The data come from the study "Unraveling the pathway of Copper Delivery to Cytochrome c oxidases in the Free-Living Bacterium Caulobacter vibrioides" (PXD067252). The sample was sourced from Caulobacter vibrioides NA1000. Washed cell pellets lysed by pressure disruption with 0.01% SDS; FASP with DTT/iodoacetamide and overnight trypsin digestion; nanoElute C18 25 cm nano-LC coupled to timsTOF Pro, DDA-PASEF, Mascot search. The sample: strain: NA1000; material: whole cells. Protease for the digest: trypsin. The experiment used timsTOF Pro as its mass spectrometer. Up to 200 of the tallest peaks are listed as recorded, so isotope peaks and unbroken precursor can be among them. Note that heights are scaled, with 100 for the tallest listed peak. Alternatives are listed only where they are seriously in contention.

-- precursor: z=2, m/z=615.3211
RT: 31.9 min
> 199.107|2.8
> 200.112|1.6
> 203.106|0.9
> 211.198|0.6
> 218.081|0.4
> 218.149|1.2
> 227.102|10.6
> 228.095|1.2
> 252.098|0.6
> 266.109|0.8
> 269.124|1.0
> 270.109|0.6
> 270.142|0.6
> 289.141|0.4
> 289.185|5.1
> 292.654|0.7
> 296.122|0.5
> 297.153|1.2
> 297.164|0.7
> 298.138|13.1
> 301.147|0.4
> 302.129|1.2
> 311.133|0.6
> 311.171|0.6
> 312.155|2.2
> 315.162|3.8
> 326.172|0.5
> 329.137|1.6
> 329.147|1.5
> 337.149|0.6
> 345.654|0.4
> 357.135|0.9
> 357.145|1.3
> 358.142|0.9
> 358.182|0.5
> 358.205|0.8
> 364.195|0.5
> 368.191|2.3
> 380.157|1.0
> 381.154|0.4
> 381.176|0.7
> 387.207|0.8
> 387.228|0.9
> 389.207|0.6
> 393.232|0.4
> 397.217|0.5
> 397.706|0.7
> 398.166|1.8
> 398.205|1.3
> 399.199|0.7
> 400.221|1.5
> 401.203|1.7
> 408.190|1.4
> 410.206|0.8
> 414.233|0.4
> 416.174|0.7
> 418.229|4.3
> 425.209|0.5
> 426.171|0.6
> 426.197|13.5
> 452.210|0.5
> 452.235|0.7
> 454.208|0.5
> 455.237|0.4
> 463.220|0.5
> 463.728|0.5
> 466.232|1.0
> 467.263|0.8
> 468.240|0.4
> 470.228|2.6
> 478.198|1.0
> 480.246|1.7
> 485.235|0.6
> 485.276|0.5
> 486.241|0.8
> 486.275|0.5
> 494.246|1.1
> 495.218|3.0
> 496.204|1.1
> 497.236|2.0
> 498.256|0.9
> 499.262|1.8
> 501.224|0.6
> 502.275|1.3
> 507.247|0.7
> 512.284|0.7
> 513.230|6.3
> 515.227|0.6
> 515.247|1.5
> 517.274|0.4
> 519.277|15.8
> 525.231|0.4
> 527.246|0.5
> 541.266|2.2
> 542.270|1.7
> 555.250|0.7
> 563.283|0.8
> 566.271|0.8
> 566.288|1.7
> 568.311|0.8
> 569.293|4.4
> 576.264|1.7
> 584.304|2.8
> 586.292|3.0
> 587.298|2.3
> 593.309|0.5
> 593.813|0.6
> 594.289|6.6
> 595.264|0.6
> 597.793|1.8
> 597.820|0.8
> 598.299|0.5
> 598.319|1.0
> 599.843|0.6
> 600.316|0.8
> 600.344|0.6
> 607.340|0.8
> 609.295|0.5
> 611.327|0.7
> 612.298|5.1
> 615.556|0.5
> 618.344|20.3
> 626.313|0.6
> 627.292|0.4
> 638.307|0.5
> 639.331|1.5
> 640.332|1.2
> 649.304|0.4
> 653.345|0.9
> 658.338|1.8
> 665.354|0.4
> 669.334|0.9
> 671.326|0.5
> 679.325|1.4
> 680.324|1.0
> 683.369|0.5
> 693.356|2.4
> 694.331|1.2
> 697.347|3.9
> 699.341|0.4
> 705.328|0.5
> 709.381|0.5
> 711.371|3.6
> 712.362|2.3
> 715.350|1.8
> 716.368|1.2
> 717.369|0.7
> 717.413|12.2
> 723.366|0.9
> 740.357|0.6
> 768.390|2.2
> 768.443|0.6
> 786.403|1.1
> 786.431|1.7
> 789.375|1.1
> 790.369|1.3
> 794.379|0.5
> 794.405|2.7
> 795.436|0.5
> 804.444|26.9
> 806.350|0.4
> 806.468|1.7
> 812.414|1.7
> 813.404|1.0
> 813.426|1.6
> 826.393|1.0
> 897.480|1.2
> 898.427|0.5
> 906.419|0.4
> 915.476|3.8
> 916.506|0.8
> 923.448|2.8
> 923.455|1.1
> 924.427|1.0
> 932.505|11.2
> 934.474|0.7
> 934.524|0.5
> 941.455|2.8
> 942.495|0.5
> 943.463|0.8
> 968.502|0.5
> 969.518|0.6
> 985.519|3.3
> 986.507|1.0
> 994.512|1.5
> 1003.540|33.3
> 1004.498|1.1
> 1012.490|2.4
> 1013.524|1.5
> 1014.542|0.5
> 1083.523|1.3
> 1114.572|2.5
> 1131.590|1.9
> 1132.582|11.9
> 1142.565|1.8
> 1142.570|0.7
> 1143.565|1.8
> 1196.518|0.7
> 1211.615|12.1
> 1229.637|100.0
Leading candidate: PEAQSVVTEAAK
How sure: secure, 99%
Modified residues: none | Calculated mass: 1228.6299 Da | Explained intensity: 69% | Bond coverage: 11 of 11 | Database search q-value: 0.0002 | From protein: Outer membrane protein (CCNA_03609, A0A0H3CCM9) | Observed mass: 1228.628 Da | Cleavage: one end was not made by the enzyme | Order taken from the database: none
Labelled peaks: 199.107 is a2 | 218.149 is y2 | 227.102 is b2 | 270.142 is a3 | 289.185 is y3 | 298.138 is b3 | 311.133 is int EAQ-H2O | 329.147 is int EAQ | 398.205 is a4 | 400.221 is y4-H2O | 401.203 is y4-NH3 | 408.190 is b4-H2O | 414.233 is int QSVV | 416.174 is int EAQS | 418.229 is y4 | 426.197 is b4 | 485.235 is a5 | 495.218 is b5-H2O | 496.204 is b5-NH3 | 502.275 is y10^2+ | 513.230 is b5 | 519.277 is y5 | 584.304 is a6 | 594.289 is b6-H2O | 595.264 is b6-NH3 | 612.298 is b6 | 618.344 is y6 | 683.369 is a7 | 693.356 is b7-H2O | 694.331 is b7-NH3 | 711.371 is b7 | 717.413 is y7 | 786.431 is y8-H2O | 794.405 is b8-H2O | 804.444 is y8 | 812.414 is b8 | 915.476 is y9-NH3 | 923.448 is b9-H2O | 924.427 is b9-NH3 | 932.505 is y9 | 941.455 is b9 | 985.519 is y10-H2O | 986.507 is y10-NH3 | 1003.540 is y10 | 1012.490 is b10 | 1083.523 is b11 | 1114.572 is y11-H2O | 1132.582 is y11 | 1229.637 is parent